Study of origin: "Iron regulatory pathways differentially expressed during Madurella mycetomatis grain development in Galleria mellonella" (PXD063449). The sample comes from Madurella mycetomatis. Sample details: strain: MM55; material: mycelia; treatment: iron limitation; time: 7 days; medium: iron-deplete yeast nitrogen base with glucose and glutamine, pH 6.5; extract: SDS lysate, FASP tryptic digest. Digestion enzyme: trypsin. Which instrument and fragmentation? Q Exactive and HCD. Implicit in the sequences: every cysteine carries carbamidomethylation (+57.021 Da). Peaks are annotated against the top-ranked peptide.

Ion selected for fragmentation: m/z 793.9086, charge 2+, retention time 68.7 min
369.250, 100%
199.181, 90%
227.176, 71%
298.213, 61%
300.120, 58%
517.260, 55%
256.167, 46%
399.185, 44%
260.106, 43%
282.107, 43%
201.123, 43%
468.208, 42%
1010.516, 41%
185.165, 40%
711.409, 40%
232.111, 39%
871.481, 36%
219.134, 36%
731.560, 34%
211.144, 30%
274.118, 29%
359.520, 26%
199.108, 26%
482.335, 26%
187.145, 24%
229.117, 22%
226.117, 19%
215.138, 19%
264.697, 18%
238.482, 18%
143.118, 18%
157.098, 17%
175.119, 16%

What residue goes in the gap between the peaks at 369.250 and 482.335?
Subtraction gives 113.085, which matches the residue mass of leucine or isoleucine (L/I) (113.084).

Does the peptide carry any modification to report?
Nope.

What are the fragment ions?
y2 = 219.134; b2 = 227.176; b3 = 298.213; b4 = 369.250; b5 = 482.335; b7 = 711.409; b10 = 1010.516; y2-H2O = 201.123; a2 = 199.181; int. IAA = 256.167; int. PSD-H2O = 282.107; int. PSD = 300.120; int. PSDV = 399.185

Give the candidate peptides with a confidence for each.
IIAAIDNPSDVCVIS
Confidence in the match: 99%

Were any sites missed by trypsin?
No site was missed.

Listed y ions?
y2.

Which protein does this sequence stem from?
Small ribosomal subunit protein uS2 (RPS0, A0A175VMU3), residues 73 to 87.